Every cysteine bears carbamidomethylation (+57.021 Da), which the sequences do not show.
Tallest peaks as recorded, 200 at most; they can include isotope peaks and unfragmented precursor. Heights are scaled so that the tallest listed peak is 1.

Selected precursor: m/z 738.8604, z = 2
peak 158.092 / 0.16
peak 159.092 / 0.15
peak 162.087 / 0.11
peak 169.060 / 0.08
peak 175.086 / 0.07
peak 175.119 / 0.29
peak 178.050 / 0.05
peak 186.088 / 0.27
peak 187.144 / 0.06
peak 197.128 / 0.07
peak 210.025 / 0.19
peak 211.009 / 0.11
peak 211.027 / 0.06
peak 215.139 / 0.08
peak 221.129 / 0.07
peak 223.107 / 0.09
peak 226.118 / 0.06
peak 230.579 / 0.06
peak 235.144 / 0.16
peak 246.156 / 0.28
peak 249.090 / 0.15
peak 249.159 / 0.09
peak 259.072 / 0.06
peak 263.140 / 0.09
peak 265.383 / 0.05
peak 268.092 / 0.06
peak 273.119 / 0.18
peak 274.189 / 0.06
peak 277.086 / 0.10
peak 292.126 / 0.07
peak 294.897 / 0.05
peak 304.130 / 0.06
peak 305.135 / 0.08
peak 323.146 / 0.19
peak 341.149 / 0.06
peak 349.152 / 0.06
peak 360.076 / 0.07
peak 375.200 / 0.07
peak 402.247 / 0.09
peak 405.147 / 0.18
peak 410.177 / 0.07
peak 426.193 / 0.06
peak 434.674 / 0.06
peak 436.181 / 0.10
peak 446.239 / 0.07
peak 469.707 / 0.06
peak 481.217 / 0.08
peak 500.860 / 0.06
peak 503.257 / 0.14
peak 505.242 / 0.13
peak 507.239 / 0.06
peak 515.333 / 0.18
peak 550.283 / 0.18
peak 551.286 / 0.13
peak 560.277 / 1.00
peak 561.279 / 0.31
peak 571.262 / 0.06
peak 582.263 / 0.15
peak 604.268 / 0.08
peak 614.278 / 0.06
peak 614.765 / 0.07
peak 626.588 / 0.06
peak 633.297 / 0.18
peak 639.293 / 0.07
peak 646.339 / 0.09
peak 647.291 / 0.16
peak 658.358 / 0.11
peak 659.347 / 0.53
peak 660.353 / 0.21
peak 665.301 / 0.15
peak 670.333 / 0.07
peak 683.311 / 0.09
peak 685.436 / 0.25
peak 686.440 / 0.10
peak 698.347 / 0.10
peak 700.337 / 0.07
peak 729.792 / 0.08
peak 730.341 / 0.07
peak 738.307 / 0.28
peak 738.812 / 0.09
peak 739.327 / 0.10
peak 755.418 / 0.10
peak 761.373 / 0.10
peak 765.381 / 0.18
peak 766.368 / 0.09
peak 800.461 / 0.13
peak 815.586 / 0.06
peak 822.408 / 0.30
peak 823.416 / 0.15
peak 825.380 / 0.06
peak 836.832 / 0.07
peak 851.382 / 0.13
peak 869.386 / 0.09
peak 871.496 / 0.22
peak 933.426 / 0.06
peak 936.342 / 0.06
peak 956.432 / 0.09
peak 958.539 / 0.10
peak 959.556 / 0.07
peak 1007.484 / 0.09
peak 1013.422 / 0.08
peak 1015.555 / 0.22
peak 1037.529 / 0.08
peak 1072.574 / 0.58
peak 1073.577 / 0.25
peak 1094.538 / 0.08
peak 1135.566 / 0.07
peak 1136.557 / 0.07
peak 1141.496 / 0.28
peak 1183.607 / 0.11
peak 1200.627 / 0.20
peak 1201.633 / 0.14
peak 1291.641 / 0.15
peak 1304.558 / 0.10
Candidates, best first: {"M(ox)EQGGSADGILQVR": "99%"}
PTMs: oxidation on M1
Elemental formula: C59H101N19O23S
Monoisotopic mass: 1475.7038 Da
Error: +1.6 ppm
Intensity explained: 26%
Observed mass: 1475.706 Da
Peak assignments: y1-NH3 at 158.092, y1 at 175.119, a2 at 249.090, b2-H2O at 259.072, internal GGSA at 273.119, y2 at 274.189, b2 at 277.086, y3 at 402.247, b3 at 405.147, y4 at 515.333, y6 at 685.436, y6 13C at 686.440, p-NH3++ at 730.341, y7 at 800.461, y8 at 871.496, y9 at 958.539, y10 at 1015.555, y11 at 1072.574, y11 13C at 1073.577, y12-NH3 at 1183.607, y12 at 1200.627, y12 13C at 1201.633

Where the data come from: Species of origin: Nicotiana benthamiana. Sample conditions: material: leaf; treatment: biotin labelling; time: 30 min; extract: streptavidin enrichment of biotinylated proteins. Proteolytic enzyme: trypsin. Instrument and fragmentation method: Q Exactive, HCD.